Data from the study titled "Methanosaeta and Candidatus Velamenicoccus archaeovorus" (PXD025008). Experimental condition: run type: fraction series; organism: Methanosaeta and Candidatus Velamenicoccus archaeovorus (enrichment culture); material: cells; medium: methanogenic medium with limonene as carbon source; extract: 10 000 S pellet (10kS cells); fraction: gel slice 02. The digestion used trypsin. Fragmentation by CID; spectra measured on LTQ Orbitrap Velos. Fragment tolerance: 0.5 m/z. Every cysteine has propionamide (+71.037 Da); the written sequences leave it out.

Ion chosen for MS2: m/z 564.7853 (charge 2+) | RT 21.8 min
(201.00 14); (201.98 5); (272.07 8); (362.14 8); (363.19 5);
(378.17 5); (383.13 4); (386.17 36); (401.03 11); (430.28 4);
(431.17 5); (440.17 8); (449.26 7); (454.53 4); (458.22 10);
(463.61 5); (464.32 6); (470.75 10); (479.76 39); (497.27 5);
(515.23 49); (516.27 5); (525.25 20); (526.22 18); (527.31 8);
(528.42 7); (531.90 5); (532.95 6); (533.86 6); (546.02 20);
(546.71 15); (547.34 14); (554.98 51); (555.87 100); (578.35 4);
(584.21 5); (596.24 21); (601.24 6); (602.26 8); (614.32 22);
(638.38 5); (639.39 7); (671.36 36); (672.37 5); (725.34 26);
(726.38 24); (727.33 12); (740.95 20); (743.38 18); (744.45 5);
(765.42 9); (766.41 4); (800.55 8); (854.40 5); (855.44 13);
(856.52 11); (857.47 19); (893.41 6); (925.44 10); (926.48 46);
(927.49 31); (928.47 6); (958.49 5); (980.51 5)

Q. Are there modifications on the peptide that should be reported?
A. No modification to report.

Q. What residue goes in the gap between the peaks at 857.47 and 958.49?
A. The gap is 101.02, which matches threonine (T), residue mass 101.05.

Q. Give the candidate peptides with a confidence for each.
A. GLTGEGVEPNR - very high, 99%

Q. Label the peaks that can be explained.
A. precursor-H2O^2 555.87, y4 or b6 515.23, y9^2 479.76, y6 671.36, y3 386.17, b8-H2O 725.34, y5 or b7 614.32, b7-H2O or y5-H2O 596.24, y8 857.47, b8 743.38, y9-H2O^2 470.75, b5 458.22, b5-H2O 440.17, b8 isotope 744.45, y6 isotope 672.37, y9 958.49, a5 430.28